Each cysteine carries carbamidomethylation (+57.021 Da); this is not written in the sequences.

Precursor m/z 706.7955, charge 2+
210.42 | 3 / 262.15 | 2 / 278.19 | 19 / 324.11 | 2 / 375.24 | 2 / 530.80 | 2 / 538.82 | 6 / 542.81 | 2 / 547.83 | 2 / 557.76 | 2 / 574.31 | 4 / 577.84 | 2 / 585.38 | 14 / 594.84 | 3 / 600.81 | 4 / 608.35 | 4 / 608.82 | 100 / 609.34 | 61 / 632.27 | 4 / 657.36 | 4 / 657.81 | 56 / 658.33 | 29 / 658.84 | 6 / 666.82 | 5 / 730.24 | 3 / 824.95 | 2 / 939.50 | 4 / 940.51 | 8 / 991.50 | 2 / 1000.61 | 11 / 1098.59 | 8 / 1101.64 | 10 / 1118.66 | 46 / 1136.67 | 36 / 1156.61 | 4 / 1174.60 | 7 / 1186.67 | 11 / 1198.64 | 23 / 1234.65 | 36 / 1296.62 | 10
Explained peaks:
y(2) +SR	262.15
y(3) +L	375.24
y(7)	657.36
y(11)-H3PO4++	574.31
p-H3PO4++	657.81
Top hit: S[+79.9663]QRS[+79.9663]HGGPALSR
Estimated confidence: 90%
Could also be: -
Molecular formula: C50H87N21O23P2
Theoretical neutral mass: 1411.5759 Da
Precursor mass error: +0.4 ppm
Explained intensity: 12%
Protein match: Diacylglycerol O-acyltransferase 2 (DGAT2, Q96PD7)
Taxon: Homo sapiens
Observed mass: 1411.576 Da
Residues the ladder does not order: S1-H5, G6-A9, S11-R12

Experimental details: The sample originates from Homo sapiens. The protein sample was treated with trypsin for digestion. The mass spectrometer used for acquisition was Q Exactive HF-X. Fragment peaks have been charge-reduced to 1+ wherever their charge could be determined.